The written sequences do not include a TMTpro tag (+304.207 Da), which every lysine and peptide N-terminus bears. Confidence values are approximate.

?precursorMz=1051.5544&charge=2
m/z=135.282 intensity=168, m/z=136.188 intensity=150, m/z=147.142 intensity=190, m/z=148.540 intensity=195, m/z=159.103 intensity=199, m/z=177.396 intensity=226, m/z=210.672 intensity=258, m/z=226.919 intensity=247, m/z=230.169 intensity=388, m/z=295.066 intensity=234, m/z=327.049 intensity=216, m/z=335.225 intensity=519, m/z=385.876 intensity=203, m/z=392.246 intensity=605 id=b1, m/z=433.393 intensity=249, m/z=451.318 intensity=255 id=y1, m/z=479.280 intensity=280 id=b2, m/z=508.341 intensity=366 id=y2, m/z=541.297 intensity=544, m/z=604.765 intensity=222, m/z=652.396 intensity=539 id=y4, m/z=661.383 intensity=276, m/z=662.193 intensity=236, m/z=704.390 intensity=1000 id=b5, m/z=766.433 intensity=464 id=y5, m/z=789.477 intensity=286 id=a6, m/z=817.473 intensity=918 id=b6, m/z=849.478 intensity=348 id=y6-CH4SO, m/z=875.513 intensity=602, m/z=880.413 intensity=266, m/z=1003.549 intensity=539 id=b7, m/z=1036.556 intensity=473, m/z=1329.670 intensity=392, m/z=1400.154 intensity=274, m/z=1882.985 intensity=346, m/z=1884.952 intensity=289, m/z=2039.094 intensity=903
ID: SSGPALWWM[Oxidation]NGSGK [0.98]
Chemical formula: C82[13C]14H146N20[15N]4O26S
Calculated mass: 2101.0912 Da
Explained intensity: 40%
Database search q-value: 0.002
Protein's organism: Mus musculus
Precursor neutral mass: 2101.094 Da
Stretches of unproven order: G3-A5, W8-M9, G11-S12

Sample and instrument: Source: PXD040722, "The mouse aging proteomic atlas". The sample was sourced from Mus musculus. Sample conditions: strain: C57BL/6J; genotype: wild type; mixed in run: ages 6, 15, 24 and 30 months. Proteins were subjected to digestion with trypsin. For these measurements the instrument was Orbitrap Fusion Lumos.